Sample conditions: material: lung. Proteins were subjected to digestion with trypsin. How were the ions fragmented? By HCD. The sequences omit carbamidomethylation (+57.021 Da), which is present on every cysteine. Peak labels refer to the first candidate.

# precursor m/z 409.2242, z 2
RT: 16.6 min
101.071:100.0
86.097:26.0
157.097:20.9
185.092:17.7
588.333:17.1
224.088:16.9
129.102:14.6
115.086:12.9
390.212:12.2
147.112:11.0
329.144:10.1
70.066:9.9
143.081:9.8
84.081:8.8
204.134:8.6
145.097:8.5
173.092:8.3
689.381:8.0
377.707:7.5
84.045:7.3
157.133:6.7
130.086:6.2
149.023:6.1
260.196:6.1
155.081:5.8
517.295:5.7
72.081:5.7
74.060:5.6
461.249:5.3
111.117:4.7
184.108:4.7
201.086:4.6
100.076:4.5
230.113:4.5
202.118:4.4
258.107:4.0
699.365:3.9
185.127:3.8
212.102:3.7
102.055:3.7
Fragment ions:
74.06,immonium T
84.05,immonium E-H2O
84.08,immonium K-NH3
86.10,immonium L/I
102.06,immonium E
129.10,y1-H2O
130.09,y1-NH3
145.10,a2
147.11,y1
155.08,b2-H2O
173.09,b2
202.12,a3
204.13,y2
212.10,b3-H2O
230.11,b3
258.11,internal GAE
329.14,internal GAEA
517.30,y5
588.33,y6
Match: ATGAEALGK (prob. 98%)
Mods: none | Chemical formula: C34H60N10O13 | Monoisotopic mass: 816.4341 Da | Error: -0.3 ppm | Matched intensity: 38%